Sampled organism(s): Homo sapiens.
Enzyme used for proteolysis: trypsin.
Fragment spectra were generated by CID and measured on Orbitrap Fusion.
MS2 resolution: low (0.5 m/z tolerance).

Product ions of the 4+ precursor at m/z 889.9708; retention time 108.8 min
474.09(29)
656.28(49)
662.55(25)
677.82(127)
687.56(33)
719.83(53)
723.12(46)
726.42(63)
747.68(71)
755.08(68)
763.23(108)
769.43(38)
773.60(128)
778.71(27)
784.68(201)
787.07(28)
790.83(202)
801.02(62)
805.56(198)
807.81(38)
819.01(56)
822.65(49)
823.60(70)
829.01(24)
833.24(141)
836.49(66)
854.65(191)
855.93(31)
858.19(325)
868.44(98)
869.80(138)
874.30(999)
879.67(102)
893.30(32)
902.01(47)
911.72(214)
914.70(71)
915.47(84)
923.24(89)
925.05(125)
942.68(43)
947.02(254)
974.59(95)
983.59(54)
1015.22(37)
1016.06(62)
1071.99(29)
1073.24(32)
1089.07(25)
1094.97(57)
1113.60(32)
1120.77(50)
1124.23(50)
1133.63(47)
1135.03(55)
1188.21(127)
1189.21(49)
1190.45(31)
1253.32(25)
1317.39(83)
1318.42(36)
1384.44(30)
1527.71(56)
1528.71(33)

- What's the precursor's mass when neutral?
  3555.854 Da, obtained as 4 × (m/z − 1.00728).

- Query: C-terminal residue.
  K = lysine.

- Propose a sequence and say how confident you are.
  1. (+229.16)-DGQM(+15.99)LPGEDEPLHALVTANTM(+15.99)ENVK(+229.16)K(+229.16) | 0.99

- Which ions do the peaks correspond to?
  947.02 [y13++] | 911.72 [y12++] | 790.83 [y17+++] | 784.68 [y17-H2O+++] | 805.56 [y10++] | 833.24 [b13++] | 677.82 [y14+++] | 925.05 [b15++] | 868.44 [b14++] | 974.59 [b16++] | 923.24 [y21+++] | 755.08 [y9++] | 1527.71 [b12] | 1120.77 [y16++] | 1528.71 [b12 isotope] | 1384.44 [y21++] | 474.09 [y4++] | 662.55 [y7++]

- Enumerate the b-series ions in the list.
  b12, b13, b14, b15 and b16.

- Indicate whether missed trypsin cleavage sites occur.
  Number missed: 1, directly after K25.

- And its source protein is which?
  Splicing factor 1 (SF1, Q15637), residues 192 to 217.